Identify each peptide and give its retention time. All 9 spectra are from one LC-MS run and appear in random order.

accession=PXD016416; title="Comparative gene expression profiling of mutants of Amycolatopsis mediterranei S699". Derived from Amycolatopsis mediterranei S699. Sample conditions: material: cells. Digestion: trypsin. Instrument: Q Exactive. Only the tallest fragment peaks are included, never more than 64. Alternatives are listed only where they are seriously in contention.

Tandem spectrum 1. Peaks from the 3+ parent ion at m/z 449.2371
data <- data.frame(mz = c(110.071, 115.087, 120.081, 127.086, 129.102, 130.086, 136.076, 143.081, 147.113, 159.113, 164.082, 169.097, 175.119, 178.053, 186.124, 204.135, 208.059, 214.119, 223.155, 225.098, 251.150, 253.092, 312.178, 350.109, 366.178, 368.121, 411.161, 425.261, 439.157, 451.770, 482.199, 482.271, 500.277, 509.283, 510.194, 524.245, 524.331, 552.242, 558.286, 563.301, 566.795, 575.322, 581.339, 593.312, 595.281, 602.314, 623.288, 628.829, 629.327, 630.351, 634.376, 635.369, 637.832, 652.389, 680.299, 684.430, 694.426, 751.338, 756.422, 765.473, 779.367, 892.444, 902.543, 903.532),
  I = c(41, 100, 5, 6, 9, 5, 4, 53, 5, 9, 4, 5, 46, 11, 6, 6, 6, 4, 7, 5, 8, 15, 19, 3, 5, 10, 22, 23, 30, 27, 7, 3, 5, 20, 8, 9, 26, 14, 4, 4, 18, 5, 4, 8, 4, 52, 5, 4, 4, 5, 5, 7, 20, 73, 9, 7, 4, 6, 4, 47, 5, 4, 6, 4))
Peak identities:
* 175.119 = y1 +R
* 312.178 = y2 +H
* 425.261 = y3 +L
* 524.331 = y4 +V
* 652.389 = y5 +Q
* 765.473 = y6 +I
* 451.770 = y7^2 +H
* 509.283 = y8^2 +D
* 566.795 = y9^2 +D
* 602.314 = y10^2 +A
* 637.832 = y11^2 +A
* 143.081 = b2 +AA
* 214.119 = b3 +A
* 500.277 = y8-H2O^2
* 558.286 = y9-NH3^2
* 593.312 = y10-H2O^2
* 628.829 = y11-H2O^2
* 115.087 = a2
* 186.124 = a3
* 223.155 = int HI-CO
* 225.098 = int DH-CO
* 251.150 = int HI
* 253.092 = int DH
* 366.178 = int DHI
* 368.121 = int DDH
* 439.157 = int ADDH
* 110.071 = imm H
* 629.327 = y11-H2O^2 iso1
First choice: AAADDHIQVLHR
Estimated confidence: 99%
Competing matches: none
Retention time: 28.3 min

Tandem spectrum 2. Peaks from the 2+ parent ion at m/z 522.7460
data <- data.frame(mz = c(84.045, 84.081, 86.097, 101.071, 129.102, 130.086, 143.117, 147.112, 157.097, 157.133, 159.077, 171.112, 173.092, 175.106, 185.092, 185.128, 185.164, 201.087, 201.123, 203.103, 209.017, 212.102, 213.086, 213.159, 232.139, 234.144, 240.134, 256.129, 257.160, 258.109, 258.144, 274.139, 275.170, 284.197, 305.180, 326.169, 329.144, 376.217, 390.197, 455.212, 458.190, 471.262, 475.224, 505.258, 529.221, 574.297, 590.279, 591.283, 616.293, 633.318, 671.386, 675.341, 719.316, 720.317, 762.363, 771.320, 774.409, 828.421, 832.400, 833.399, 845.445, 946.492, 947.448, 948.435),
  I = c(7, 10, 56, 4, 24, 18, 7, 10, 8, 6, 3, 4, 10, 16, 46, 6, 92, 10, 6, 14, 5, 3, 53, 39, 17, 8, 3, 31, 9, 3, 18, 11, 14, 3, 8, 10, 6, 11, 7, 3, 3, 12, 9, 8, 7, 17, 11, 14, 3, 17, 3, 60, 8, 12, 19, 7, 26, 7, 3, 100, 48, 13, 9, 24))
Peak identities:
* 147.112 = y1 +K
* 275.170 = y2 +Q
* 390.197 = y3 +D
* 590.279 = y5 +AE
* 719.316 = y6 +E
* 832.400 = y7 +L
* 213.086 = b2 +PD
* 326.169 = b3 +L
* 455.212 = b4 +E
* 129.102 = y1-H2O
* 130.086 = y1-NH3
* 257.160 = y2-H2O
* 258.144 = y2-NH3
* 185.092 = a2
* 84.045 = imm E-H2O
* 84.081 = imm K-NH3
* 86.097 = imm L/I
* 101.071 = imm Q
First choice: PDLEAEDQK
Estimated confidence: 99%
Competing matches: none
Probable co-eluting peptide: VLAEQEAASK/2 at m/z 523.28, with b2 213.159, y2 234.144, b3 284.197, y3 305.180, y4 376.217, y5 505.258, y6 633.318, y7 762.363, y8 833.399
Retention time: 28.9 min

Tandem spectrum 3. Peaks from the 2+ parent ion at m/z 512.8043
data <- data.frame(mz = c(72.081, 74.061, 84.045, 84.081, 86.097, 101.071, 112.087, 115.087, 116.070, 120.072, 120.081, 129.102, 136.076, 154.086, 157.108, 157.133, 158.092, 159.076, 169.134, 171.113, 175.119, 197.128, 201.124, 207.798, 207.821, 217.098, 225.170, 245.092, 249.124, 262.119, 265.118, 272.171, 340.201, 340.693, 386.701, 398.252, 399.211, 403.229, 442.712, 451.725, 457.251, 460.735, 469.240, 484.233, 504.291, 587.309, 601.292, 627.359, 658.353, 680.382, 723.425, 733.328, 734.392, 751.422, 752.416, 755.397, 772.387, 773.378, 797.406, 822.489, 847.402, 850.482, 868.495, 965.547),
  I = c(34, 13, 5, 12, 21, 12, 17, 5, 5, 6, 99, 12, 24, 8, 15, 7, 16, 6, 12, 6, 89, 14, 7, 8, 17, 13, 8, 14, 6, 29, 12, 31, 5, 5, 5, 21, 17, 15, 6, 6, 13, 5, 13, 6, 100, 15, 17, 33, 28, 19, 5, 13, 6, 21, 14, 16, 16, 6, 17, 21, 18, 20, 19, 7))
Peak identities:
* 175.119 = y1 +R
* 627.359 = y6
* 868.495 = y8 +LQ
* 398.252 = b3 +RLQ
* 680.382 = b6 +PGQ
* 340.693 = b6^2
* 751.422 = b7 +A
* 850.482 = b8 +V
* 157.108 = y1-H2O
* 158.092 = y1-NH3
* 734.392 = b7-NH3
* 723.425 = a7
* 822.489 = a8
* 504.291 = precursor-NH3^2
* 72.081 = imm V
* 84.045 = imm Q-NH3
* 86.097 = imm L/I
* 101.071 = imm Q
* 112.087 = imm R-NH3
First choice: RLQPGQAVR
Estimated confidence: 98%
Competing matches: none
Retention time: 24.3 min

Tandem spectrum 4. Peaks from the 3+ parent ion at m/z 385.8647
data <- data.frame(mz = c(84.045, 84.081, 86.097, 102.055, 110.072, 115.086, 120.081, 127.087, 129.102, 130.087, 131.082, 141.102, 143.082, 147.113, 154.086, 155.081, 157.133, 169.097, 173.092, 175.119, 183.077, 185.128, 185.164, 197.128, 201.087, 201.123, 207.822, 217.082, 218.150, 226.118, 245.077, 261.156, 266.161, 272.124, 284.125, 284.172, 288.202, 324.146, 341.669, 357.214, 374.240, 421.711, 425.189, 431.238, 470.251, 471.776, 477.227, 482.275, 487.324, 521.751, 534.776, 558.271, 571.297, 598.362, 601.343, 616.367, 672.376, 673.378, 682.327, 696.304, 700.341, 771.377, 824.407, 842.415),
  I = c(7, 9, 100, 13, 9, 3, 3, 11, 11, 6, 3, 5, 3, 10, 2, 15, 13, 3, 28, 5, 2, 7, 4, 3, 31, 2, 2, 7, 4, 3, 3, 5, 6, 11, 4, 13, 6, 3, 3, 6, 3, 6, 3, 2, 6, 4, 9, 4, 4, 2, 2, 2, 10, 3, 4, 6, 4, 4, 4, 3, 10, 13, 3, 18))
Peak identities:
* 147.113 = y1 +K
* 284.172 = y2 +H
* 470.251 = y3 +W
* 571.297 = y4 +T
* 700.341 = y5 +E
* 771.377 = y6 +A
* 842.415 = y7 +A
* 421.711 = y7^2
* 521.751 = y9^2 +AE
* 185.128 = b2 +IA
* 129.102 = y1-H2O
* 130.087 = y1-NH3
* 266.161 = y2-H2O
* 682.327 = y5-H2O
* 341.669 = y5-H2O^2
* 824.407 = y7-H2O
* 477.227 = y8-H2O^2
* 157.133 = a2
* 115.086 = int AA-CO
* 143.082 = int AA
* 173.092 = int AE-CO
* 183.077 = int AE-H2O
* 201.087 = int AE
* 272.124 = int AEA
* 324.146 = int WH
* 425.189 = int TWH
* 84.045 = imm E-H2O
* 84.081 = imm K-NH3
* 86.097 = imm L/I
* 102.055 = imm E
* 110.072 = imm H
First choice: IAEAAETWHK
Estimated confidence: 99%
Competing matches: none
Probable co-eluting peptide: GPELLNK/2 at m/z 385.72, with b2 155.081, y2 261.156, b3 284.125, y3 374.240, y4 487.324, y5 616.367
Retention time: 27.9 min

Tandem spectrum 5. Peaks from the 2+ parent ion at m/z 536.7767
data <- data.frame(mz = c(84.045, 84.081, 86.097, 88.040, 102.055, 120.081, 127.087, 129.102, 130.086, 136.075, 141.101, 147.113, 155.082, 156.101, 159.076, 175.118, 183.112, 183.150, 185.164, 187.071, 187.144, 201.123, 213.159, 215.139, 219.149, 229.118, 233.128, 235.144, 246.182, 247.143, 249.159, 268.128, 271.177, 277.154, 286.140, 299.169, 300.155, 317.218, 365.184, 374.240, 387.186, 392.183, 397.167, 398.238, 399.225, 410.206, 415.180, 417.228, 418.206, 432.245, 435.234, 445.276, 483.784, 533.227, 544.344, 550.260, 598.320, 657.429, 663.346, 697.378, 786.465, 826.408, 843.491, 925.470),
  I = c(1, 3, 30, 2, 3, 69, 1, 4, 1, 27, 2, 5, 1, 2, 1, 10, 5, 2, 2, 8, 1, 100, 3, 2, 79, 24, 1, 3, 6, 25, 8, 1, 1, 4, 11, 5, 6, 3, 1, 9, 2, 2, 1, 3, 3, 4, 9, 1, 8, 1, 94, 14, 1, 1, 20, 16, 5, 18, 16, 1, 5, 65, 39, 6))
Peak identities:
* 175.118 = y1 +R
* 435.234 = y3 +PY
* 550.260 = y4 +D
* 663.346 = y5 +L
* 826.408 = y6 +Y
* 925.470 = y7 +V
* 247.143 = b2 +FV
* 410.206 = b3 +Y
* 418.206 = y3-NH3
* 219.149 = a2
* 249.159 = int YL-CO
* 277.154 = int YL
* 392.183 = int YLD
* 86.097 = imm L/I
* 88.040 = imm D
* 120.081 = imm F
* 136.075 = imm Y
First choice: FVYLDPYR
Estimated confidence: 99%
Competing matches: none
Probable co-eluting peptide: DLGEIVAGAVK/2 at m/z 536.31, with y1 147.113, b2 229.118, y2 246.182, b3 286.140, y3 317.218, y4 374.240, b4 415.180, y5 445.276, y6 544.344, y7 657.429, y8 786.465, y9 843.491
Retention time: 52.2 min

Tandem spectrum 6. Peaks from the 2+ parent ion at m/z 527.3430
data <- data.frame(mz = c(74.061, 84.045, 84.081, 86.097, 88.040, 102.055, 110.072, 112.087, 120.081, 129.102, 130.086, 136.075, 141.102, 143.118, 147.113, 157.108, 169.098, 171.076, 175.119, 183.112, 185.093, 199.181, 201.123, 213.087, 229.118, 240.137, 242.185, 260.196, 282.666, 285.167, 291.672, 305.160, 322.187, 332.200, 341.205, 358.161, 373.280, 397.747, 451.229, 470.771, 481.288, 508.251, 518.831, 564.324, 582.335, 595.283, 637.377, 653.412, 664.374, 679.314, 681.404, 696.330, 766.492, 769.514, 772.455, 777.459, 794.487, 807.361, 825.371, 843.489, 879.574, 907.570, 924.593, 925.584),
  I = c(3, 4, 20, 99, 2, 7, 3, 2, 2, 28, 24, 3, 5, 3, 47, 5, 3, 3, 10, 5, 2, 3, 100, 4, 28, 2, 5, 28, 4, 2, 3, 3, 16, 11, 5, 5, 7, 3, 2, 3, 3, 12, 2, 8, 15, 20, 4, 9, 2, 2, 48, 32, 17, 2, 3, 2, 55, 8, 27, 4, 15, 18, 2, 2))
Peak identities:
* 147.113 = y1 +K
* 260.196 = y2 +L
* 373.280 = y3 +L
* 769.514 = y7
* 285.167 = b2 +RQ
* 481.288 = b4 +PV
* 582.335 = b5 +T
* 291.672 = b5^2
* 681.404 = b6 +V
* 341.205 = b6^2
* 794.487 = b7 +L
* 397.747 = b7^2
* 907.570 = b8 +L
* 129.102 = y1-H2O
* 130.086 = y1-NH3
* 242.185 = y2-H2O
* 564.324 = b5-H2O
* 282.666 = b5-H2O^2
* 664.374 = b6-NH3
* 332.200 = b6-H2O^2
* 777.459 = b7-NH3
* 653.412 = a6
* 766.492 = a7
* 879.574 = a8
* 518.831 = precursor-NH3^2
* 183.112 = int VT-H2O
* 201.123 = int VT
* 74.061 = imm T
* 84.045 = imm Q-NH3
* 84.081 = imm K-NH3
* 86.097 = imm L/I
* 112.087 = imm R-NH3
First choice: RQPVTVLLK
Estimated confidence: 99%
Competing matches: none
Probable co-eluting peptide: DLETSGEFR/2 at m/z 527.25, with y1 175.119, b2 229.118, y2 322.187, b3 358.161, y3 451.229, y4 508.251, y5 595.283, y6 696.330, y7 825.371
Retention time: 33.1 min

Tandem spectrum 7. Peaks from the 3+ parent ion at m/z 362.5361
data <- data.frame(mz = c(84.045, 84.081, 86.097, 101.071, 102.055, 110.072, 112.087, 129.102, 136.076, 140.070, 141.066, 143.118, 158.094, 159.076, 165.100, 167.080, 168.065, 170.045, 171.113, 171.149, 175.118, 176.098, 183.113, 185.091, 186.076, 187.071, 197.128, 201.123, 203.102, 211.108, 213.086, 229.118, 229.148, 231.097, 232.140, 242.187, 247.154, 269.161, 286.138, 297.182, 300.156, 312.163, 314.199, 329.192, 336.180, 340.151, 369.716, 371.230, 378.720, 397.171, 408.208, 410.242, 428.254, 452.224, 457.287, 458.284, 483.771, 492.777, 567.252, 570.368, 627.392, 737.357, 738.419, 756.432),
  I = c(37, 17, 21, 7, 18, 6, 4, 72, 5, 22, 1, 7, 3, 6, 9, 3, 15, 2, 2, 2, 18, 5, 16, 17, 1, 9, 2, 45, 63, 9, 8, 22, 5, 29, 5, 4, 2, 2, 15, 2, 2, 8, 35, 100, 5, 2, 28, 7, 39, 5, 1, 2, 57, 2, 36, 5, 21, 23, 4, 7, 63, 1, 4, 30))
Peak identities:
* 175.118 = y1 +R
* 232.140 = y2 +G
* 329.192 = y3 +P
* 165.100 = y3^2
* 457.287 = y4 +K
* 229.148 = y4^2
* 570.368 = y5 +L
* 627.392 = y6 +G
* 314.199 = y6^2
* 756.432 = y7 +E
* 378.720 = y7^2
* 428.254 = y8^2 +V
* 492.777 = y9^2 +E
* 231.097 = b2 +TE
* 158.094 = y1-NH3
* 312.163 = y3-NH3
* 738.419 = y7-H2O
* 369.716 = y7-H2O^2
* 483.771 = y9-H2O^2
* 213.086 = b2-H2O
* 203.102 = a2
* 143.118 = int GL-CO
* 159.076 = int EG-CO
* 171.113 = int GL
* 187.071 = int EG
* 201.123 = int EV-CO
* 211.108 = int EV-H2O
* 229.118 = int EV
* 242.187 = int LK
* 286.138 = int VEG
* 300.156 = int EGL
* 84.045 = imm E-H2O
* 84.081 = imm K-NH3
* 86.097 = imm L/I
* 102.055 = imm E
* 112.087 = imm R-NH3
First choice: TEVEGLKPGR
Estimated confidence: 99%
Competing matches: none
Retention time: 32.2 min

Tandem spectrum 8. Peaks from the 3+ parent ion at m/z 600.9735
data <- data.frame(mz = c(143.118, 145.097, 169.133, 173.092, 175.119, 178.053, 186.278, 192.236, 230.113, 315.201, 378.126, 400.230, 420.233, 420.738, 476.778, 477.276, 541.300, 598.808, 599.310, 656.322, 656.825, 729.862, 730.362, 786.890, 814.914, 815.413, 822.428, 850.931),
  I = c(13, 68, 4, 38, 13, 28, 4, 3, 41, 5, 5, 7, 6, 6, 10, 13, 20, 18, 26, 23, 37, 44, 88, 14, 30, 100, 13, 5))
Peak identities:
* 175.119 = y1 +R
* 400.230 = y4 +PGA
* 420.233 = y7^2 +PWR
* 476.778 = y8^2 +L
* 541.300 = y9^2 +E
* 598.808 = y10^2 +D
* 656.322 = y11^2 +D
* 729.862 = y12^2 +F
* 814.914 = y14^2 +GL
* 173.092 = b2 +TA
* 230.113 = b3 +G
* 822.428 = y7-NH3
* 145.097 = a2
* 420.738 = y7^2 iso1
* 599.310 = y10^2 iso1
* 656.825 = y11^2 iso1
First choice: TAGLFDDELPWRPGAR
Estimated confidence: 99%
Competing matches: none
Retention time: 48.2 min

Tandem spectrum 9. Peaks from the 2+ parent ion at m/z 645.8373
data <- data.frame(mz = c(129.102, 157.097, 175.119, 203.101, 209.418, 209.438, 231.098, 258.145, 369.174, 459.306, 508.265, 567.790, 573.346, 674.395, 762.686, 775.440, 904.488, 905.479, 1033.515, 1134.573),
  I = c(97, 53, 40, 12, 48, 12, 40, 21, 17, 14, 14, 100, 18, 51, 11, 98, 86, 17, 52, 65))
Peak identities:
* 175.119 = y1 +R
* 459.306 = y4 +GVK
* 573.346 = y5 +N
* 674.395 = y6 +T
* 775.440 = y7 +T
* 904.488 = y8 +E
* 1134.573 = y10 +TE
* 567.790 = y10^2
* 157.097 = b2 +GV
* 258.145 = b3 +T
* 508.265 = y9-H2O^2
* 369.174 = b4-H2O
* 129.102 = a2
* 203.101 = int TT
* 231.098 = int TE
First choice: GVTEETTNGVKR
Estimated confidence: 99%
Competing matches: none
Retention time: 23.1 min